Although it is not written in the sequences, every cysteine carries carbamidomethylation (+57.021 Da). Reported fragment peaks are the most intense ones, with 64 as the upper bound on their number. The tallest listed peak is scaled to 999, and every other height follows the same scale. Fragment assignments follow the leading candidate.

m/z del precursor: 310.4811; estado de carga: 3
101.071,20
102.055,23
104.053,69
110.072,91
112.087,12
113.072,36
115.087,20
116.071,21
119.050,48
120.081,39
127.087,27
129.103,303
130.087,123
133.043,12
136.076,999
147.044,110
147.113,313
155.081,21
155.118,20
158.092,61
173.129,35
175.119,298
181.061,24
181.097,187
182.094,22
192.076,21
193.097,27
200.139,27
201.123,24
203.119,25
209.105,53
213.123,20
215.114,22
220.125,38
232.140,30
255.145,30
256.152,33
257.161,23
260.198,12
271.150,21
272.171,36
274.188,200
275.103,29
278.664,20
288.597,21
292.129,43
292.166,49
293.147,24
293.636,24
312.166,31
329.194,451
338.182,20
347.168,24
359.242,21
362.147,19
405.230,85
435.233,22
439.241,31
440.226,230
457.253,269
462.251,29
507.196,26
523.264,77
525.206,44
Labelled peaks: 175.119 [y1]; 274.188 [y2]; 405.230 [y3]; 203.119 [y3++]; 462.251 [y4]; 209.105 [b2]; 525.206 [b6]; 158.092 [y1-NH3]; 257.161 [y2-NH3]; 507.196 [b6-H2O]; 104.053 [imm. M]; 110.072 [imm. H]; 112.087 [imm. R-NH3]
First choice: AHGN[+0.9840]SGMVR
Match confidence: fairly high
Competing matches: -
Calculated monoisotopic mass: 928.4185 Da
Cleavages seen: 5 of 8
Neutral mass: 928.421 Da
Stretches of unproven order: A1-H2, G3-S5

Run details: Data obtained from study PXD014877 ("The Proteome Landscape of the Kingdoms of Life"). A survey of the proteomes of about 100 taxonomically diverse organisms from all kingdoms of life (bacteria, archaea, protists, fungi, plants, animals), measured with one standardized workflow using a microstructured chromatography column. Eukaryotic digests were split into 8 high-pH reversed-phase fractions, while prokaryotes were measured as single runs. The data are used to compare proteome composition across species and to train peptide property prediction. Experimental condition: organism: Gallus gallus; fraction: high-pH fraction 7. The digestion used trypsin. Run on Q Exactive, fragmented with HCD.